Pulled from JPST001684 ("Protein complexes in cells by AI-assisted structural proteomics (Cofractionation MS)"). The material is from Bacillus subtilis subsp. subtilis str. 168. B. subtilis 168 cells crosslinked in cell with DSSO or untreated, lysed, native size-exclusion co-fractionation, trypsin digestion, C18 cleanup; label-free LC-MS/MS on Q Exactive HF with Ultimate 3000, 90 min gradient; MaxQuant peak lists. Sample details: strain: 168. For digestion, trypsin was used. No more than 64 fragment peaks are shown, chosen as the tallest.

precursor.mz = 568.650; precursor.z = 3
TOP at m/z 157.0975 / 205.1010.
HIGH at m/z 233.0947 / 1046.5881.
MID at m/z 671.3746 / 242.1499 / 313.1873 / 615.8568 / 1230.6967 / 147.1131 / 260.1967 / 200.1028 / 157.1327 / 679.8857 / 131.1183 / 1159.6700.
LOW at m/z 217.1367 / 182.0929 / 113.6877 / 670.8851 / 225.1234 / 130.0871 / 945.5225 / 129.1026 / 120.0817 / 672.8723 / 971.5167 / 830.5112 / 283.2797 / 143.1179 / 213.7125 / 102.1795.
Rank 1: TMIQAITDALRTELK
Match confidence: 99%
Mods: none
Molecular formula: C73H130N20O24S
Calculated mass: 1702.9288 Da
Intensity explained: 64%
Protein match: Pyruvate dehydrogenase E1 component subunit beta (pdhB, P21882)
Organism: Bacillus subtilis
Termini: one end was not made by the enzyme
Identified fragments:
y1-H2O: 129.1026
y1-NH3: 130.0871
y1: 147.1131
internal-QA: 200.1028
a2: 205.1010
b2: 233.0947
internal-IQ: 242.1499
y2: 260.1967
internal-IQA: 313.1873
y11++: 615.8568
y12-H2O++: 670.8851
y12-NH3++: 671.3746
y12++: 679.8857
y7: 830.5112
y9: 1046.5881
y10: 1159.6700
y11: 1230.6967